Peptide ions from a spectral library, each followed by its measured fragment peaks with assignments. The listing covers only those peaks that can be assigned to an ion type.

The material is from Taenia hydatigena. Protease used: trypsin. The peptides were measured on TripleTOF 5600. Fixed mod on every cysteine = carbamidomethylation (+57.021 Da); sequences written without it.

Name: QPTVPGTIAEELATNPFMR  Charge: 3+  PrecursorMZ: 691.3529
(836.410,100)[y7] (765.380,75)[y6]
(949.493,58)[y8] (664.323,47)[y5]
(550.272,43)[y4] (409.209,35)[b4-NH3]
(794.450,33)[b8] (681.354,30)[b7]
(776.422,26)[b8-H2O] (1628.818,23)[y15-H2O]
(976.492,22)[b10-H2O] (1105.566,21)[b11-H2O]
(1207.561,21)[y10] (426.234,19)[b4]
(1123.580,19)[b11] (663.334,16)[b7-H2O]
(310.141,15)[b3-NH3] (865.462,14)[b9]
(848.464,12)[b9-NH3] (1106.553,12)[b11-NH3]
(1078.515,12)[y9] (120.084,9)[immonium F]
(453.232,9)[y3] (533.256,9)[y4-NH3]
Match confidence: very strong

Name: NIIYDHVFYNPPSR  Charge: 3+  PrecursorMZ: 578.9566
(200.140,100)[a2] (456.252,96)[y4]
(754.371,95)[y12++] (880.420,75)[y7]
(979.504,39)[y8] (697.823,33)[y11++]
(529.240,26)[internal-IYDH] (570.291,26)[y5]
(733.357,23)[y6] (175.122,22)[y1]
(110.073,20)[immonium H] (439.222,19)[y4-NH3]
(416.159,19)[internal-YDH] (1231.589,17)[y10]
(1489.725,16)[y12-H2O] (558.783,16)[y9++]
(1002.498,16)[b8] (352.164,14)[internal-DHV]
(855.442,14)[b7] (120.082,14)[immonium F]
(616.299,13)[y10++]
Match confidence: very strong

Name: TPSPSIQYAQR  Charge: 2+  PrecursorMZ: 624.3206
(962.505,100)[y8] (1049.541,45)[y9]
(665.326,39)[y5] (865.445,33)[y7]
(537.277,24)[y4] (199.110,22)[b2]
(286.144,18)[b3] (374.219,13)[y3]
(1146.597,12)[y10] (171.113,11)[a2]
(1031.537,8)[y9-H2O] (175.120,7)[y1]
(778.432,7)[y6] (426.237,7)[internal-PSIQ]
(945.484,7)[b9] (847.445,6)[y7-H2O]
(268.131,6)[b3-H2O] (520.251,6)[y4-NH3]
(136.076,6)[immonium Y] (565.302,5)[b6-H2O]
(648.299,4)[y5-NH3] (242.151,4)[internal-IQ]
(298.177,4)[internal-PSI]
Match confidence: very strong

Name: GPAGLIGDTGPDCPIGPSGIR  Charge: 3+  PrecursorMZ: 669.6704
(586.332,100)[y6] (529.305,25)[y5]
(1211.536,25)[b13] (509.314,22)[b6]
(396.219,19)[b5] (699.418,19)[y7]
(796.465,14)[y8] (1051.517,14)[b12]
(368.227,11)[a5] (839.439,9)[b10]
(821.405,8)[b10-H2O] (956.506,8)[y9]
(569.310,7)[y6-NH3] (270.107,7)[internal-GPD]
(373.121,6)[internal-PDC] (213.087,6)[internal-PD]
(478.744,6)[y9++] (127.089,5)[a2]
(1193.528,5)[b13-H2O] (1071.534,5)[y10]
(681.352,5)[b8] (764.403,5)[b9-H2O]
Match confidence: very strong